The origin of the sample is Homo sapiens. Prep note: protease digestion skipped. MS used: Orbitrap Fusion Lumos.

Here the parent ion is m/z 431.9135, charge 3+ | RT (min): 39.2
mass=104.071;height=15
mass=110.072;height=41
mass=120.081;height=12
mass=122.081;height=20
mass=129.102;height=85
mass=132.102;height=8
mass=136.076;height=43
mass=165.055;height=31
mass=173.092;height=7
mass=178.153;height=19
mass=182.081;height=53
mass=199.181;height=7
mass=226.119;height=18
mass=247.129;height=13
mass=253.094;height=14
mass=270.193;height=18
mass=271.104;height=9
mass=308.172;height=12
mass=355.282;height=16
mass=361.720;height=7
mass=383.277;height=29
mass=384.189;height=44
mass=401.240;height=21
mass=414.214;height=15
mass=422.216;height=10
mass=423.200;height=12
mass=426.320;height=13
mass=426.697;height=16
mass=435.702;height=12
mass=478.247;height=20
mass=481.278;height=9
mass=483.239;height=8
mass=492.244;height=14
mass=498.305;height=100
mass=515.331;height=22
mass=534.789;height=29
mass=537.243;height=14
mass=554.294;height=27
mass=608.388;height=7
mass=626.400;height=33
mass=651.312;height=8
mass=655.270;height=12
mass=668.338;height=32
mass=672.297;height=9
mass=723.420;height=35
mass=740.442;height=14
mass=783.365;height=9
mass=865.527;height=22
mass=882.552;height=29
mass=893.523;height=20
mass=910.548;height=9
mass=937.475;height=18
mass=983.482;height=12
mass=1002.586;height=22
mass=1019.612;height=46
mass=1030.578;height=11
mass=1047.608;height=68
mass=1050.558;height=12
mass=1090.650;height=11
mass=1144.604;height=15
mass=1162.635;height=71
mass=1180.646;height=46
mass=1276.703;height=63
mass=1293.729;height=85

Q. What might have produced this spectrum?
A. RIIDKNGIHDL
Chance of being right: 99%

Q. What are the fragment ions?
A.
110.072 → immonium H
132.102 → y1
247.129 → y2
253.094 → HD internal
270.193 → b2
308.172 → GIH internal
355.282 → a3
361.720 → b6-H2O++
383.277 → b3
384.189 → y3
422.216 → NGIH internal
423.200 → GIHD internal
481.278 → b4-NH3
498.305 → b4
554.294 → y5
608.388 → b5-H2O
626.400 → b5
651.312 → y6-NH3
668.338 → y6
723.420 → b6-NH3
740.442 → b6
882.552 → a8
893.523 → b8-NH3
910.548 → b8
1019.612 → a9
1030.578 → b9-NH3
1047.608 → b9
1162.635 → b10
1293.729 → prec

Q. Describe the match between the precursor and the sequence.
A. The error is -1.1 ppm relative to the theoretical m/z of 431.9140.

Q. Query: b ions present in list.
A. b2, b3, b4, b5, b6, b8, b9 and b10.